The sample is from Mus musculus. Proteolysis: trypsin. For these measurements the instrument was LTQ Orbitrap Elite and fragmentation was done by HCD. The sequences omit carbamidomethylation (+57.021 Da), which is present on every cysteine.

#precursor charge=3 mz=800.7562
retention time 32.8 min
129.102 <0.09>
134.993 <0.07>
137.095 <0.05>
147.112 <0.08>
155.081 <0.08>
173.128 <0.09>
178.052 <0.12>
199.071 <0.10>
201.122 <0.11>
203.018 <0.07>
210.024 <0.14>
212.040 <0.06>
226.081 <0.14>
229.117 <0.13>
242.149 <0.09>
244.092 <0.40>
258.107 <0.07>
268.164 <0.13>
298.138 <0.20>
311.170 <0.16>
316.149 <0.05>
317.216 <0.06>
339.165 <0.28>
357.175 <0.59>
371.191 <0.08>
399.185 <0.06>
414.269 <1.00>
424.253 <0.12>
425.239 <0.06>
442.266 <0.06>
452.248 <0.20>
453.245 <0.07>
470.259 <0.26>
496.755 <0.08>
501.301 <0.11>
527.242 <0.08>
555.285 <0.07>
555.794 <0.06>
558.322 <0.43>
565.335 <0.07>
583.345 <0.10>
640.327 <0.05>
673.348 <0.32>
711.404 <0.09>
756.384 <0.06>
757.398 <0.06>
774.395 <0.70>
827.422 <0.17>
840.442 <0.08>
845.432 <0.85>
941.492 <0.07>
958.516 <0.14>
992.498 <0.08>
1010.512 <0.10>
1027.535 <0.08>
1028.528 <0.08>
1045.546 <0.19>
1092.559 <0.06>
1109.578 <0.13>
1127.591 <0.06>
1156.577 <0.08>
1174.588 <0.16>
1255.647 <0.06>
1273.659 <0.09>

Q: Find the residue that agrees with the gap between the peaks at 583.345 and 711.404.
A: Observed 128.059, residue mass 128.059, matched to glutamine (Q).

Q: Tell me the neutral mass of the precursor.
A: 2399.247 Da, the result of (m/z minus 1.00728) times 3.

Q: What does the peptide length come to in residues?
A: 23 amino acid residues.

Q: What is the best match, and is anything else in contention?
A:
#1 ENLILQETSVVESLATDGSPGLK | 0.99

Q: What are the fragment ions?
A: 129.102 y1-H2O; 147.112 y1; 155.081 PG internal; 173.128 SL-CO internal; 201.122 SL internal; 226.081 b2-H2O; 229.117 VE internal; 242.149 y5-H2O++; 244.092 b2; 258.107 QE internal; 268.164 PGL internal; 298.138 VES-H2O internal; 316.149 VES internal; 317.216 y3; 339.165 b3-H2O; 357.175 b3; 371.191 LQE internal; 414.269 y4; 442.266 a4; 452.248 b4-H2O; 470.259 b4; 501.301 y5; 558.322 y6; 565.335 b5-H2O; 583.345 b5; 673.348 y7; 711.404 b6; 756.384 y8-H2O; 774.395 y8; 827.422 y9-H2O; 840.442 b7; 845.432 y9; 941.492 b8; 958.516 y10; 1010.512 b9-H2O; 1027.535 y11-H2O; 1028.528 b9; 1045.546 y11; 1109.578 b10-H2O; 1127.591 b10; 1156.577 y12-H2O; 1174.588 y12; 1255.647 y13-H2O; 1273.659 y13

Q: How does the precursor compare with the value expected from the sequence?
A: The computed m/z is 800.7550; the error is therefore +1.5 ppm.